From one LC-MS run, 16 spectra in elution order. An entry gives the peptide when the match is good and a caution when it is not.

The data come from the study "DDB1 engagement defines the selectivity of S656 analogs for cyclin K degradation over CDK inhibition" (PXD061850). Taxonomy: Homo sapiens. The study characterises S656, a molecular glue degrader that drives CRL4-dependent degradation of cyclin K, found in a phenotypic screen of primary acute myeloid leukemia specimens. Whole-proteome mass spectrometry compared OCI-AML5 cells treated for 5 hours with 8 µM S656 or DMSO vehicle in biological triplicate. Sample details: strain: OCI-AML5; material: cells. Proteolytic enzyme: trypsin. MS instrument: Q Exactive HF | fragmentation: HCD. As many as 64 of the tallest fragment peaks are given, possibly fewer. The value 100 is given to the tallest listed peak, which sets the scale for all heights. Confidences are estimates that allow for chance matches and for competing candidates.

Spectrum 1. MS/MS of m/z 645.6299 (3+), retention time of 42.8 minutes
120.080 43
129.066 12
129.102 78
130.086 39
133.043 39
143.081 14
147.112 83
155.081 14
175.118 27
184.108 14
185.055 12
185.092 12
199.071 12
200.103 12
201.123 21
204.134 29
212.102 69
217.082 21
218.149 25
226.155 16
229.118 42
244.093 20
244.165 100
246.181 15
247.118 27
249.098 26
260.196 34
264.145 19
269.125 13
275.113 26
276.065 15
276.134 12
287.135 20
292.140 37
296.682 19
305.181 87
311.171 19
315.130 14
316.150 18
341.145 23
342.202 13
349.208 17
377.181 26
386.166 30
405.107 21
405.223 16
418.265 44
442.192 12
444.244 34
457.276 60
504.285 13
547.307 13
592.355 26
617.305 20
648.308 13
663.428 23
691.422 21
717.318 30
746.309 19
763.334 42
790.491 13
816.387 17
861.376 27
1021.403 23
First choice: (+26)-QHLENDPGSNEDTDIPK
Conf.: 40%
Could also be: none
Precursor neutral mass: 1933.868 Da
Identified fragments: {"129.102": "y1-H2O", "130.086": "y1-NH3", "147.112": "y1", "155.081": "b1", "226.155": "y2-H2O", "244.165": "y2", "264.145": "a2", "275.113": "b2-NH3", "292.140": "b2", "405.223": "b3", "648.308": "b5", "746.309": "b6-NH3", "763.334": "b6"}

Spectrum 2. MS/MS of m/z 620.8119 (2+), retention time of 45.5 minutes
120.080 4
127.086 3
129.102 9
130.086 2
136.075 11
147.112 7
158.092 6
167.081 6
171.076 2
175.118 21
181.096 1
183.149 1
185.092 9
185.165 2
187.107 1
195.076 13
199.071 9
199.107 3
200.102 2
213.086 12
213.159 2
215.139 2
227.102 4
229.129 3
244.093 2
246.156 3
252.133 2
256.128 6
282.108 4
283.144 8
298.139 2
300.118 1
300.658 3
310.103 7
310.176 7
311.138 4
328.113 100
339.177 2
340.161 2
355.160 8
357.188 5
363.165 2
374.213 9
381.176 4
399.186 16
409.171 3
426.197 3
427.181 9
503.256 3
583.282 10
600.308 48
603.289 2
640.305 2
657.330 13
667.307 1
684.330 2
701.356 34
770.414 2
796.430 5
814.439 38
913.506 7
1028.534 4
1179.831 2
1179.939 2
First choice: (+26)-EGDVLTPEQAR
Conf.: 85%
Could also be: none
Calculated monoisotopic mass: 1239.6095 Da
Taxon: Homo sapiens
Precursor neutral mass: 1239.609 Da
Identified fragments: {"158.092": "y1-NH3", "175.118": "y1", "181.096": "internal TP-H2O", "185.092": "a2", "185.165": "internal VL-CO", "195.076": "b2-H2O", "199.107": "internal TP", "200.102": "internal QA", "213.086": "b2", "213.159": "internal VL", "215.139": "internal LT", "227.102": "internal PE", "229.129": "y2-NH3", "246.156": "y2", "300.118": "a3", "300.658": "y5++", "310.103": "b3-H2O", "328.113": "b3", "355.160": "internal PEQ", "357.188": "y3-NH3", "374.213": "y3", "399.186": "a4", "409.171": "b4-H2O", "426.197": "internal PEQA", "427.181": "b4", "503.256": "y4", "583.282": "y5-NH3", "600.308": "y5", "684.330": "y6-NH3", "701.356": "y6", "796.430": "y7-H2O", "814.439": "y7", "913.506": "y8", "1028.534": "y9"}

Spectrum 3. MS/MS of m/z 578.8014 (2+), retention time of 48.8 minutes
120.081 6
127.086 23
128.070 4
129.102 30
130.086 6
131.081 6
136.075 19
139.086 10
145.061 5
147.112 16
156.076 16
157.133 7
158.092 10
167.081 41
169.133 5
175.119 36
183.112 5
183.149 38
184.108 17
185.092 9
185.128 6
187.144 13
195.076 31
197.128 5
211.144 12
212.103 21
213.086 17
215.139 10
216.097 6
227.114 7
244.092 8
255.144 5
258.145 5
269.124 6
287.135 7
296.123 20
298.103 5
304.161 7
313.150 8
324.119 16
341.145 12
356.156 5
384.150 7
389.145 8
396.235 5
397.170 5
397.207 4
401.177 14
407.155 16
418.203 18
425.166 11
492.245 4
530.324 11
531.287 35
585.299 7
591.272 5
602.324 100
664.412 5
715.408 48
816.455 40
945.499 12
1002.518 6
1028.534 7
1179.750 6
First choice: (+26)-QGETLALNER
Conf.: 85%
Could also be: none
Calculated monoisotopic mass: 1155.5884 Da
Precursor neutral mass: 1155.588 Da
Identified fragments: {"127.086": "a1", "157.133": "internal LA-CO", "158.092": "y1-NH3", "175.119": "y1", "184.108": "a2", "185.128": "internal LA", "187.144": "internal TL-CO", "195.076": "b2-NH3", "197.128": "internal TL-H2O", "212.103": "b2", "215.139": "internal TL", "216.097": "internal NE-CO", "244.092": "internal NE", "287.135": "y2-NH3", "304.161": "y2", "313.150": "a3", "324.119": "b3-NH3", "341.145": "b3", "401.177": "y3-NH3", "418.203": "y3", "425.166": "b4-NH3", "531.287": "y4", "585.299": "y5-NH3", "602.324": "y5", "715.408": "y6", "816.455": "y7", "945.499": "y8", "1002.518": "y9"}

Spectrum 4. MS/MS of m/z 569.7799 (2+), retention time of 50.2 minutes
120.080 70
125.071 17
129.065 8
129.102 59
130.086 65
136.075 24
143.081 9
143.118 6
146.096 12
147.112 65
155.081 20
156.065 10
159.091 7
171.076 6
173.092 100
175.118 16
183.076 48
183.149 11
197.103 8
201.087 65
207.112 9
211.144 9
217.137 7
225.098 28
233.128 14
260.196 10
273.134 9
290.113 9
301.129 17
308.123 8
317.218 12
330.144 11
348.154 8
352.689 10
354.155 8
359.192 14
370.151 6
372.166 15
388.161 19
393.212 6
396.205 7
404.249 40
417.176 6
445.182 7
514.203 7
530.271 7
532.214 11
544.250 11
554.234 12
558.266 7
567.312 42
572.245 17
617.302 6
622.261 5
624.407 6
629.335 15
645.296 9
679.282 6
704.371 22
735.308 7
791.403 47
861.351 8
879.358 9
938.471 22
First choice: (+26)-SSFSHYSGLK
Conf.: 90%
Could also be: none
Calculated monoisotopic mass: 1137.5455 Da
Taxon: Homo sapiens
Precursor neutral mass: 1137.545 Da
Identified fragments: {"120.080": "Imm-F", "129.102": "y1-H2O", "130.086": "y1-NH3", "136.075": "Imm-Y", "147.112": "y1", "173.092": "a2", "183.076": "b2-H2O", "197.103": "internal SH-CO", "201.087": "b2", "225.098": "internal SH", "260.196": "y2", "273.134": "internal HY-CO", "290.113": "internal YSG-H2O", "301.129": "internal HY", "308.123": "internal YSG", "317.218": "y3", "330.144": "b3-H2O", "348.154": "b3", "352.689": "y6++", "354.155": "internal FSH-H2O", "370.151": "internal SHY-H2O", "372.166": "internal FSH", "388.161": "internal SHY", "396.205": "y7++", "404.249": "y4", "417.176": "b4-H2O", "445.182": "internal HYSG", "544.250": "a5", "554.234": "b5-H2O", "567.312": "y5", "572.245": "b5", "704.371": "y6", "735.308": "b6", "791.403": "y7", "861.351": "b8-H2O", "879.358": "b8", "938.471": "y8"}

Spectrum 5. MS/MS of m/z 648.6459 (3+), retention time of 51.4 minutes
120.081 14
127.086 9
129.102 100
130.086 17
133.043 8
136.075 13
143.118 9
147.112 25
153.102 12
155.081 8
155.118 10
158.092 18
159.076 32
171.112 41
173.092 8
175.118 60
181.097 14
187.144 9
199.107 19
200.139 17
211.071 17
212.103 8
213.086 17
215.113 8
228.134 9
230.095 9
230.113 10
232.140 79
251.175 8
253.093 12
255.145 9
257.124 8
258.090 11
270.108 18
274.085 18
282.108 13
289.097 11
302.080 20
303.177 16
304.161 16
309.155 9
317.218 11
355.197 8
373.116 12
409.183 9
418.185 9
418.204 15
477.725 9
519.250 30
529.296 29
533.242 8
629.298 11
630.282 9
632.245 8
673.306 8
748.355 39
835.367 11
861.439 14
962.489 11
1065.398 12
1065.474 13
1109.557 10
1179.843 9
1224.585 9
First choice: (+26)-ATQQQHDFTLTQTADGR
Conf.: 85%
Could also be: none
Calculated monoisotopic mass: 1942.9133 Da
Taxon: Homo sapiens
Precursor neutral mass: 1942.916 Da
Identified fragments: {"120.081": "Imm-F", "155.081": "internal TA-H2O", "158.092": "y1-NH3", "171.112": "a2", "173.092": "internal TA", "175.118": "y1", "181.097": "b2-H2O", "199.107": "b2", "212.103": "internal TQ-H2O", "215.113": "y2-NH3", "230.113": "internal TQ", "232.140": "y2", "253.093": "internal HD", "257.124": "internal QQ", "309.155": "b3-H2O", "409.183": "b7-H2O++", "418.185": "b7++", "418.204": "y4", "519.250": "y5", "533.242": "b9-H2O++", "629.298": "y6-H2O", "630.282": "y6-NH3", "748.355": "y7", "835.367": "b7", "861.439": "y8", "962.489": "y9", "1065.474": "b9-H2O", "1109.557": "y10", "1224.585": "y11"}

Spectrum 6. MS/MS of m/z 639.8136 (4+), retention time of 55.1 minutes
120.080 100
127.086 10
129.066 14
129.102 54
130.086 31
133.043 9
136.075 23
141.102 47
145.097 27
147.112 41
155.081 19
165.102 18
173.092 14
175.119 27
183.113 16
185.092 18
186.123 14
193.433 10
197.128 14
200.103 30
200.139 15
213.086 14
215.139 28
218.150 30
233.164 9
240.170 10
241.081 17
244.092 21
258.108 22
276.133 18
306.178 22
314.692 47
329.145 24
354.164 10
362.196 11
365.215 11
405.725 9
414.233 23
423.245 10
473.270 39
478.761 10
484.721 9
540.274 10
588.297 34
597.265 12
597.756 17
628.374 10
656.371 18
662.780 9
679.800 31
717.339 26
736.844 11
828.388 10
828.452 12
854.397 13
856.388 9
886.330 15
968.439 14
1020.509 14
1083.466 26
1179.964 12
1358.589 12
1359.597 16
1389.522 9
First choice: (cam)-KKDQVTAQEIFQDNHEDGPTAK
Conf.: 70%
Could also be: none
Precursor neutral mass: 2555.225 Da
Identified fragments: {"120.080": "Imm-F", "127.086": "internal GP-CO", "129.102": "y1-H2O", "130.086": "y1-NH3", "145.097": "internal TA-CO", "147.112": "y1", "155.081": "internal GP", "173.092": "internal TA", "186.123": "b1", "200.103": "internal AQ", "200.139": "y2-H2O", "218.150": "y2", "244.092": "internal DQ", "258.108": "internal QE", "276.133": "internal FQ", "329.145": "internal AQE", "405.725": "b7-H2O++", "473.270": "y5", "478.761": "b8++", "484.721": "y9++", "540.274": "b4-NH3", "588.297": "y6", "597.265": "y11-H2O++", "597.756": "y11-NH3++", "628.374": "a5", "656.371": "b5", "679.800": "y12++", "717.339": "y7", "828.452": "b7", "854.397": "y8", "968.439": "y9", "1083.466": "y10", "1358.589": "y12", "1359.597": "y12 isotope"}

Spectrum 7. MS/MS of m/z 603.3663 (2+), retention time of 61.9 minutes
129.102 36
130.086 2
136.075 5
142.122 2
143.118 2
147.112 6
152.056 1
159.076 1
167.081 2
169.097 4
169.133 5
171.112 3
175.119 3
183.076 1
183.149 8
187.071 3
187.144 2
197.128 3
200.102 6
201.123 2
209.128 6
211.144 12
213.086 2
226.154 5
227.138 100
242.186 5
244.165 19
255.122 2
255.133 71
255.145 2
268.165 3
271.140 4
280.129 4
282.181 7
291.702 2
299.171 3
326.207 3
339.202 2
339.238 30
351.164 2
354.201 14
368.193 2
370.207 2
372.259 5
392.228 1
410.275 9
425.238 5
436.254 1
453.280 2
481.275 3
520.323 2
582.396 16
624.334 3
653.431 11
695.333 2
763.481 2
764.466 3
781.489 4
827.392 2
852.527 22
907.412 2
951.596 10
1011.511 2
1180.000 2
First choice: (+26)-DLVAQAPLKPK
Conf.: 85%
Could also be: none
Calculated monoisotopic mass: 1204.7180 Da
Taxon: Homo sapiens
Precursor neutral mass: 1204.718 Da
Identified fragments: {"129.102": "y1-H2O", "130.086": "y1-NH3", "143.118": "internal VA-CO", "147.112": "y1", "169.097": "internal AP", "171.112": "internal VA", "183.149": "internal PL-CO", "200.102": "internal AQ", "211.144": "internal PL", "226.154": "y2-H2O", "227.138": "a2", "242.186": "internal LK", "244.165": "y2", "255.133": "b2", "271.140": "internal AQA", "282.181": "internal APL", "291.702": "y5++", "299.171": "internal VAQ", "326.207": "a3", "339.238": "internal PLK", "354.201": "b3", "368.193": "internal AQAP", "370.207": "internal VAQA", "372.259": "y3", "410.275": "internal APLK", "425.238": "b4", "582.396": "y5", "624.334": "b6", "653.431": "y6", "764.466": "y7-NH3", "781.489": "y7", "852.527": "y8", "951.596": "y9"}

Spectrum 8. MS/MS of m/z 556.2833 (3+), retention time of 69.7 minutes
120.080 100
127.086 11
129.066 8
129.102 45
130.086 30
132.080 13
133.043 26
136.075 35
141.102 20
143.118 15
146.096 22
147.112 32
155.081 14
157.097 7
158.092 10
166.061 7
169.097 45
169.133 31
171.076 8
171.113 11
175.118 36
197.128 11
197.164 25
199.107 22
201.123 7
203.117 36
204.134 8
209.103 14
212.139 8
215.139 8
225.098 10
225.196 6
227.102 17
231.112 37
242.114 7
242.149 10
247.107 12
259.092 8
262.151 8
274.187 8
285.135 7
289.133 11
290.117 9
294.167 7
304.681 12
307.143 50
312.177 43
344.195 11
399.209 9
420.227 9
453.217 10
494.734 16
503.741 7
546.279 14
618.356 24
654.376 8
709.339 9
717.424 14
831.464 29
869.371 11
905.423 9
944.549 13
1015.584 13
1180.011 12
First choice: (+26)-FGLESHAHTIQIC(cam)K
Conf.: 85%
Could also be: none
Calculated monoisotopic mass: 1665.8297 Da
Taxon: Homo sapiens
Precursor neutral mass: 1665.828 Da
Identified fragments: {"120.080": "Imm-F", "129.102": "y1-H2O", "130.086": "y1-NH3", "133.043": "Imm-C(cam)", "146.096": "a1", "147.112": "y1", "203.117": "a2", "231.112": "b2", "289.133": "y2-H2O", "290.117": "y2-NH3", "307.143": "y2", "344.195": "b3", "420.227": "y3", "453.217": "b8++", "494.734": "b9-H2O++", "503.741": "b9++", "905.423": "b8"}

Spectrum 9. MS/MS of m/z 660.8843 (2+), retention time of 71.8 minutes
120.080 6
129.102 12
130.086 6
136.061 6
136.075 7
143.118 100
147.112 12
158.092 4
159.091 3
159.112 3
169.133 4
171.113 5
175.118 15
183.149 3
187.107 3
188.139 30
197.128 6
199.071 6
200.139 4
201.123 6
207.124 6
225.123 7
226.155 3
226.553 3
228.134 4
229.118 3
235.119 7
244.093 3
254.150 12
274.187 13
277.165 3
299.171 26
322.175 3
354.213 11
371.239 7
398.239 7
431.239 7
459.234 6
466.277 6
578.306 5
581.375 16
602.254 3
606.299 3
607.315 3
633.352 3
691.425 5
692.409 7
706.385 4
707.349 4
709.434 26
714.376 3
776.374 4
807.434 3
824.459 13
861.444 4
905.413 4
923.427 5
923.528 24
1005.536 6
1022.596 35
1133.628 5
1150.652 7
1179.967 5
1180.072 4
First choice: (cam)-LQVVDQPLPVR
Conf.: 90%
Could also be: none
Calculated monoisotopic mass: 1319.7561 Da
Taxon: Homo sapiens
Precursor neutral mass: 1319.754 Da
Identified fragments: {"143.118": "a1", "158.092": "y1-NH3", "169.133": "internal PV-CO", "171.113": "b1", "175.118": "y1", "197.128": "internal PV", "200.139": "internal QV-CO", "228.134": "internal QV", "244.093": "internal DQ", "274.187": "y2", "299.171": "b2", "354.213": "y3-NH3", "371.239": "y3", "398.239": "b3", "581.375": "y5", "692.409": "y6-NH3", "709.434": "y6", "807.434": "y7-NH3", "824.459": "y7", "923.528": "y8", "1022.596": "y9", "1133.628": "y10-NH3", "1150.652": "y10"}

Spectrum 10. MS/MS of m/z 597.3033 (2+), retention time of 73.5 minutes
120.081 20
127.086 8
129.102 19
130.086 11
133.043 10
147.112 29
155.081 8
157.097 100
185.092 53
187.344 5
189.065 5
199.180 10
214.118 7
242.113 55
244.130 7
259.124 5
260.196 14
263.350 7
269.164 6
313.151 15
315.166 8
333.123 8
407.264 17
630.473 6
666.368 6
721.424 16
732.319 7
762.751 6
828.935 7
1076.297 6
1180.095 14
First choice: (+26)-SAGAC(cam)TAAAFLK
Conf.: 90%
Could also be: none
Calculated monoisotopic mass: 1192.5910 Da
Taxon: Homo sapiens
Precursor neutral mass: 1192.592 Da
Identified fragments: {"120.081": "Imm-F", "129.102": "y1-H2O", "130.086": "y1-NH3", "133.043": "Imm-C(cam)", "147.112": "y1", "157.097": "a2", "185.092": "b2", "214.118": "a3", "242.113": "b3", "244.130": "internal TAA", "260.196": "y2", "313.151": "b4", "315.166": "internal TAAA", "333.123": "internal AC(cam)T", "407.264": "y3", "721.424": "y7"}

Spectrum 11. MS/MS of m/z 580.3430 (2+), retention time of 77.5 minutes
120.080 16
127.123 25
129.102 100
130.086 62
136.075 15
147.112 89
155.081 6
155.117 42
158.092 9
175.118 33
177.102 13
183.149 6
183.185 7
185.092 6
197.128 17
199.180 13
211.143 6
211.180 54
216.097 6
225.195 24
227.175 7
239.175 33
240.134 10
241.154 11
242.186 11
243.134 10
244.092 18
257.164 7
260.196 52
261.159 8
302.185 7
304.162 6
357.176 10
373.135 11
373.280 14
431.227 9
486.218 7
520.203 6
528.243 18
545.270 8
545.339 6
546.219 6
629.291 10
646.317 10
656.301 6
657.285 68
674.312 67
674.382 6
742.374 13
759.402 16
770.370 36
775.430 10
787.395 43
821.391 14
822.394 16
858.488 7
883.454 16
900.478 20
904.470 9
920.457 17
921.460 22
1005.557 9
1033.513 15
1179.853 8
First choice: (+26)-KFENEIILK
Conf.: 90%
Could also be: none
Calculated monoisotopic mass: 1158.6649 Da
Taxon: Homo sapiens
Precursor neutral mass: 1158.671 Da
Identified fragments: {"120.080": "Imm-F", "127.123": "a1", "129.102": "y1-H2O", "130.086": "y1-NH3", "147.112": "y1", "155.117": "b1", "199.180": "internal II-CO", "216.097": "internal EN-CO", "227.175": "internal II", "242.186": "y2-H2O", "243.134": "internal EI", "244.092": "internal EN", "260.196": "y2", "302.185": "b2", "357.176": "internal NEI", "373.135": "internal ENE", "373.280": "y3", "431.227": "b3", "486.218": "internal ENEI", "520.203": "internal FENE", "528.243": "b4-NH3", "545.270": "b4", "646.317": "a5", "656.301": "b5-H2O", "657.285": "b5-NH3", "674.312": "b5", "759.402": "a6", "770.370": "b6-NH3", "787.395": "b6", "858.488": "y7", "883.454": "b7-NH3", "900.478": "b7", "1005.557": "y8"}

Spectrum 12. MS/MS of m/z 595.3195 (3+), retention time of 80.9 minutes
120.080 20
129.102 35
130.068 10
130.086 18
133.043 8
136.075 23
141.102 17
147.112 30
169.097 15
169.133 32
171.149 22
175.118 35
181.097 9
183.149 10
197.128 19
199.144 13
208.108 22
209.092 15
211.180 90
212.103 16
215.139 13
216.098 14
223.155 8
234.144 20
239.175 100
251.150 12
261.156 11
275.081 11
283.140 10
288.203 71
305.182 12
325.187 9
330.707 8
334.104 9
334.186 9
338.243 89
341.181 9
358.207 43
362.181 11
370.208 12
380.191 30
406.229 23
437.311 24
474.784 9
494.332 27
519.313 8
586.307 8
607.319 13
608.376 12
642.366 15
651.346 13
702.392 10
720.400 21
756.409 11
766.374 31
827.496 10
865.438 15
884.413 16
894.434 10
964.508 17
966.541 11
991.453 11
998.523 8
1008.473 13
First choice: (+26)-VIVVGNPANTNC(cam)LTASK
Conf.: 90%
Could also be: none
Calculated monoisotopic mass: 1782.9298 Da
Taxon: Homo sapiens
Precursor neutral mass: 1782.937 Da
Identified fragments: {"129.102": "y1-H2O", "130.086": "y1-NH3", "133.043": "Imm-C(cam)", "147.112": "y1", "211.180": "a2", "234.144": "y2", "239.175": "b2", "283.140": "internal NPA", "305.182": "y3", "338.243": "b3", "370.208": "internal VVGN", "406.229": "y4", "437.311": "b4", "494.332": "b5", "519.313": "y5", "608.376": "b6", "894.434": "y8", "991.453": "y9-NH3", "1008.473": "y9"}

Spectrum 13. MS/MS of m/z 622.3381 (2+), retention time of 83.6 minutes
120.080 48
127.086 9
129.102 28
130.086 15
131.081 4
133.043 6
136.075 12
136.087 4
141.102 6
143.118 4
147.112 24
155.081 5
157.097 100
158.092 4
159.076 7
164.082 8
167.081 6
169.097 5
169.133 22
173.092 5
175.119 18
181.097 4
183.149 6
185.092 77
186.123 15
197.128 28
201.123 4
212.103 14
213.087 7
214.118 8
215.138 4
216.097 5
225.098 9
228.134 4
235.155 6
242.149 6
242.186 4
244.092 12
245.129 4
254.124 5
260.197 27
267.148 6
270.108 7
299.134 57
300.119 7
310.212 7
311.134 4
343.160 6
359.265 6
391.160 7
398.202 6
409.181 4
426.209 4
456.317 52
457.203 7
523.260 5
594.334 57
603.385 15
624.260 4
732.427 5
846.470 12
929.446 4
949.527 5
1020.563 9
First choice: (+26)-SANVNEFPVLK
Conf.: 90%
Could also be: none
Calculated monoisotopic mass: 1242.6608 Da
Taxon: Homo sapiens
Precursor neutral mass: 1242.662 Da
Identified fragments: {"120.080": "Imm-F", "129.102": "y1-H2O", "130.086": "y1-NH3", "147.112": "y1", "157.097": "a2", "167.081": "b2-H2O", "169.133": "internal PV-CO", "185.092": "b2", "186.123": "internal NV-CO", "197.128": "internal PV", "214.118": "internal NV", "216.097": "internal NE-CO", "242.186": "y2-H2O", "244.092": "internal NE", "245.129": "internal FP", "260.197": "y2", "299.134": "b3", "310.212": "internal PVL", "343.160": "internal VNE", "359.265": "y3", "391.160": "internal NEF", "398.202": "b4", "456.317": "y4", "457.203": "internal NVNE", "603.385": "y5", "624.260": "b6-NH3", "732.427": "y6", "846.470": "y7"}

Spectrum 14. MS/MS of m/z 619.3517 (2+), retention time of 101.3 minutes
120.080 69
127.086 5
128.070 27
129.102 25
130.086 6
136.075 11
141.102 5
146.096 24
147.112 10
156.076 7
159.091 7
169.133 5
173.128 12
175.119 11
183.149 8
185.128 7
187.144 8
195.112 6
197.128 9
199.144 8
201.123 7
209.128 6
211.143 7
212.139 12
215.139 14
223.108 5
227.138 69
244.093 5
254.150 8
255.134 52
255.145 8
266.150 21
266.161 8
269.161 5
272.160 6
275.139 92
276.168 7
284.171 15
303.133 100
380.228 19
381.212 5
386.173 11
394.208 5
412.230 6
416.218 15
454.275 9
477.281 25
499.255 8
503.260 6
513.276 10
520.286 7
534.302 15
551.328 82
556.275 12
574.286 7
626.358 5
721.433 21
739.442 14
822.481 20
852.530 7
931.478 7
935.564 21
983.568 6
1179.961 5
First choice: (+26)-EVMILITGAHK
Conf.: 85%
Could also be: none
Calculated monoisotopic mass: 1236.6900 Da
Precursor neutral mass: 1236.689 Da
Identified fragments: {"128.070": "a1", "129.102": "y1-H2O", "130.086": "y1-NH3", "147.112": "y1", "227.138": "a2", "254.150": "internal ITG-H2O", "255.134": "b2", "266.161": "y2-H2O", "272.160": "internal ITG", "284.171": "y2", "386.173": "b3", "412.230": "y4", "499.255": "b4", "513.276": "y5", "626.358": "y6", "721.433": "y7-H2O", "739.442": "y7", "852.530": "y8", "983.568": "y9"}

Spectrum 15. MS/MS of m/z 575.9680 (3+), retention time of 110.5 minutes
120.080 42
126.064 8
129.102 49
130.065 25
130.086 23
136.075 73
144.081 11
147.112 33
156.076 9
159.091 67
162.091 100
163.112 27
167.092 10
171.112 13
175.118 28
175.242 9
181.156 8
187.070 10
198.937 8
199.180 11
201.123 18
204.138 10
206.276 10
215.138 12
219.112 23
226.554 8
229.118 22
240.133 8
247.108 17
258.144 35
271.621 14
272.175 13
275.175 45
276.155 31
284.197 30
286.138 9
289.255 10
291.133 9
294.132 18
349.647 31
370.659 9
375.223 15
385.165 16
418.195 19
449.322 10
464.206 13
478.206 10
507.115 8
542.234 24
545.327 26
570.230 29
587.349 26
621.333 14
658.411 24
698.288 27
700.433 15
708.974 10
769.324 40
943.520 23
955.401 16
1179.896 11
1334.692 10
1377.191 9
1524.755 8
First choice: (+26)-YGEGHQAWIIGIVEK
Conf.: 85%
Could also be: none
Calculated monoisotopic mass: 1724.8886 Da
Taxon: Homo sapiens
Precursor neutral mass: 1724.882 Da
Identified fragments: {"129.102": "y1-H2O", "130.086": "y1-NH3", "136.075": "Imm-Y", "147.112": "y1", "159.091": "Imm-W", "162.091": "a1", "171.112": "internal IG", "187.070": "internal GE", "201.123": "internal VE-CO", "219.112": "a2", "229.118": "internal VE", "247.108": "b2", "258.144": "y2-H2O", "276.155": "y2", "284.197": "internal IIG", "349.647": "b6++", "375.223": "y3", "385.165": "b7++", "478.206": "b8++", "542.234": "a5", "545.327": "y5", "570.230": "b5", "658.411": "y6", "698.288": "b6", "769.324": "b7", "955.401": "b8"}

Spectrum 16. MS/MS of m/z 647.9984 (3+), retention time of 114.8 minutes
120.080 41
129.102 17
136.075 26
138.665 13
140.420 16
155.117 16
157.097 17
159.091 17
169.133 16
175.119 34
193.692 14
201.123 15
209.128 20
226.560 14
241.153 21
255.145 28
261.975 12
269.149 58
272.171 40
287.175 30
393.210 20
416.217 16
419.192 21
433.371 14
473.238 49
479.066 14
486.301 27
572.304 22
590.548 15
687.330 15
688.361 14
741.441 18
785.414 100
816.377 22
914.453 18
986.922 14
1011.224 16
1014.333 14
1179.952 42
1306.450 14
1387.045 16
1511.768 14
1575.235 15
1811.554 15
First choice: (+26)-IEFGVDEVIEPSDTLPR
Conf.: 90%
Could also be: none
Calculated monoisotopic mass: 1940.9731 Da
Taxon: Homo sapiens
Precursor neutral mass: 1940.973 Da
Identified fragments: {"120.080": "Imm-F", "129.102": "internal GV-CO", "157.097": "internal GV", "175.119": "y1", "241.153": "a2", "255.145": "y2-NH3", "269.149": "b2", "272.171": "y2", "393.210": "y7++", "416.217": "b3", "419.192": "internal FGVD", "473.238": "b4", "486.301": "y4", "572.304": "b5", "687.330": "b6", "688.361": "y6", "785.414": "y7", "816.377": "b7", "914.453": "y8"}